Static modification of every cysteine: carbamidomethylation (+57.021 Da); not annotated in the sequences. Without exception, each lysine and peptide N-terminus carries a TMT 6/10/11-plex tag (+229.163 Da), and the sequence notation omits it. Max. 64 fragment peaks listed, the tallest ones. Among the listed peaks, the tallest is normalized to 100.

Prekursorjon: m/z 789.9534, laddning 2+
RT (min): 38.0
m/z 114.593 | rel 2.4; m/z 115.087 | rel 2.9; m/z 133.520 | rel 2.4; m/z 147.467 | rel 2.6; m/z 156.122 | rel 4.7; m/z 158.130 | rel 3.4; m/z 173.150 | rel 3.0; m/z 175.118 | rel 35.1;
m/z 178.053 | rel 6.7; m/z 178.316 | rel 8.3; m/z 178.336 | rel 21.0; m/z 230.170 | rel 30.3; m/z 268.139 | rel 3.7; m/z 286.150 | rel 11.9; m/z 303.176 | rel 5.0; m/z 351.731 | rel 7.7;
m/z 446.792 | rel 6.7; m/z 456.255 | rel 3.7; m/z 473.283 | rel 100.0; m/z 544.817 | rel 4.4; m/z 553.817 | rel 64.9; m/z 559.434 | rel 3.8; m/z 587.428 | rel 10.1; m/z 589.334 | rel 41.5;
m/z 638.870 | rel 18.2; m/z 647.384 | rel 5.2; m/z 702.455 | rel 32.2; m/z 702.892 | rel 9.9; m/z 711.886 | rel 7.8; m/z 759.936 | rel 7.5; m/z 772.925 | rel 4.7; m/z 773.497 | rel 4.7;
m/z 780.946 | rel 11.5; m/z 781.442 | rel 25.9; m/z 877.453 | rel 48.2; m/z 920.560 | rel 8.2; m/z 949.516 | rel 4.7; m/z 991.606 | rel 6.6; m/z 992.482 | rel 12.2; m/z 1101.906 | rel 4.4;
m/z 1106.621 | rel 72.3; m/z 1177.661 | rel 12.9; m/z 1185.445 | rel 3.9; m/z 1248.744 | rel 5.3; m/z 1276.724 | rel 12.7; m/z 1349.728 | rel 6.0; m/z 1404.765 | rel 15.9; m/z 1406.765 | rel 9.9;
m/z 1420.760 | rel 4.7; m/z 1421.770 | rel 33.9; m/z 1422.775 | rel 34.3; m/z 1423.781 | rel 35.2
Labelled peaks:
| m/z | ion |
|---|---|
| 473.283 | y4 |
| 1106.621 | b6 |
| 553.817 | b6++ |
| 877.453 | y8 |
| 589.334 | b7++ |
| 175.118 | y1 |
| 702.455 | b2 |
| 230.170 | intact tag |
| 781.442 | parent-NH3++ |
| 638.870 | b8++ |
| 1177.661 | b7 |
| 1276.724 | b8 |
| 992.482 | y9 |
| 286.150 | y2-NH3 |
| 780.946 | parent-H2O++ |
| 587.428 | b1 |
| 702.892 | b9++ |
| 920.560 | b4 |
| 991.606 | b5 |
| 303.176 | y2 |
| 773.497 | b3 |
| 544.817 | b6-H2O++ |
| 559.434 | a1 |
| 456.255 | y4-NH3 |
Top hit: KDAFADAVQR
Certainty: 99%
Modified residues: only the fixed ones; Formula: C64[13C]8H117N17[15N]2O20; Theoretical neutral mass: 1577.8931 Da; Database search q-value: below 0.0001; Protein match: Far upstream element-binding protein 2 (KHSRP, Q92945); Position in protein: 71-80; Organism: Homo sapiens; Residues the ladder does not order: none

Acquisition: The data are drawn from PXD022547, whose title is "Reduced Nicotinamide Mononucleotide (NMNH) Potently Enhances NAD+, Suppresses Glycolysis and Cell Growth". Organism of origin: Homo sapiens. Sample details: material: cultured cells. The digesting enzyme was trypsin. Spectra were recorded on Orbitrap Fusion Lumos using HCD fragmentation.